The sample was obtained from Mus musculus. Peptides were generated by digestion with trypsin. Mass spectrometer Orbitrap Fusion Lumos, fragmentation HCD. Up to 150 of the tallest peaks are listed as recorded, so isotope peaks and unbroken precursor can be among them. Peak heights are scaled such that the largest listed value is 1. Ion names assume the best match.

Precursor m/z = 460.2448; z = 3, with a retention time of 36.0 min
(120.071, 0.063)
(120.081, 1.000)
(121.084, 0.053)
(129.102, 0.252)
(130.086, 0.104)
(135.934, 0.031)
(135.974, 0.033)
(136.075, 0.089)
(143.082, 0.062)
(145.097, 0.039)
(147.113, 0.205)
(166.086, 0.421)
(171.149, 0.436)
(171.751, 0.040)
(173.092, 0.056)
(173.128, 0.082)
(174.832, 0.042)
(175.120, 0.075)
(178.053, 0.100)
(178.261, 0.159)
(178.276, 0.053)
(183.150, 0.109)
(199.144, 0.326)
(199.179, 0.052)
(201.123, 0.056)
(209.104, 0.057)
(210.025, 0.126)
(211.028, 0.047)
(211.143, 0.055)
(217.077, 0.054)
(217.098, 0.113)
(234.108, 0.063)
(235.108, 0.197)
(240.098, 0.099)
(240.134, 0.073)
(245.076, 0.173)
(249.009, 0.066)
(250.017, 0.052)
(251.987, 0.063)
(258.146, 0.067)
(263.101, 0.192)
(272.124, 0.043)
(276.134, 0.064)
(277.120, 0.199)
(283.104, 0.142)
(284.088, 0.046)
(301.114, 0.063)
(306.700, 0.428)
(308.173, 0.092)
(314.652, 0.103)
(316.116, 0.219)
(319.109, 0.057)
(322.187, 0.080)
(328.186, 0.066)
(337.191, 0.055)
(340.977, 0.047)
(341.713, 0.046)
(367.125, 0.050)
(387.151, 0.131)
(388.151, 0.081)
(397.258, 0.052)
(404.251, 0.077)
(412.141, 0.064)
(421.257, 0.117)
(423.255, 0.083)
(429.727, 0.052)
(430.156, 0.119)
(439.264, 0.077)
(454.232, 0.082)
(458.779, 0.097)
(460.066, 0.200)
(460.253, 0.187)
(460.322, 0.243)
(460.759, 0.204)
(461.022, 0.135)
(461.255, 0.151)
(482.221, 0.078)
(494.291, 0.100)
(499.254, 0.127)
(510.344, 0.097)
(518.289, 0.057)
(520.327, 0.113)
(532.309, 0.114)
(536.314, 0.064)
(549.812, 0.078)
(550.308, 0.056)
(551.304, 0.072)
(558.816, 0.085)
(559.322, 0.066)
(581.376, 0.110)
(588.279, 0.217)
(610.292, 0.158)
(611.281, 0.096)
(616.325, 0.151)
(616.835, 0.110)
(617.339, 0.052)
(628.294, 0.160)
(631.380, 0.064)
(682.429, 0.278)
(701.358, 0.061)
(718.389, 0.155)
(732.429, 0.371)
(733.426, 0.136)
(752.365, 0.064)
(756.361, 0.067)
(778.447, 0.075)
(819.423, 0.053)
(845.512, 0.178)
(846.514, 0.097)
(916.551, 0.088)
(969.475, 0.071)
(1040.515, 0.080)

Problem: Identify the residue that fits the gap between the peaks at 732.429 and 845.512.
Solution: Gap of 113.083 observed, consistent with residue mass 113.084 for leucine or isoleucine (L/I).

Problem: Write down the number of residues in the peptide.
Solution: It has 12 residues.

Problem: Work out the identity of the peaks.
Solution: 120.081 -> imm F, 121.084 -> imm F iso1, 129.102 -> y1-H2O, 130.086 -> y1-NH3, 147.113 -> y1, 235.108 -> a2, 258.146 -> y2-H2O, 263.101 -> b2, 272.124 -> int(EAA), 316.116 -> int(DEA), 387.151 -> int(DEAA), 404.251 -> y3, 423.255 -> y7++, 494.291 -> y9++, 532.309 -> y4, 549.812 -> y10-H2O++, 558.816 -> y10++, 559.322 -> y10++ iso1, 616.325 -> y11++, 732.429 -> y6, 733.426 -> y6 iso1, 845.512 -> y7, 846.514 -> y7 iso1, 916.551 -> y8

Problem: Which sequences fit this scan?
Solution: FDEAALSIQKEK
Assignment confidence: near certain
Also possible: nothing close

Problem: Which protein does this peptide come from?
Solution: Gamma-soluble NSF attachment protein (Napg, Q9CWZ7), residues 170 to 181.

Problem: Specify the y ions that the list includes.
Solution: y1, y3, y4, y6, y7, y8, y9, y10 and y11.

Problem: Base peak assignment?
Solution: m/z: 120.081 | Ion: imm F | Description: the immonium ion of phenylalanine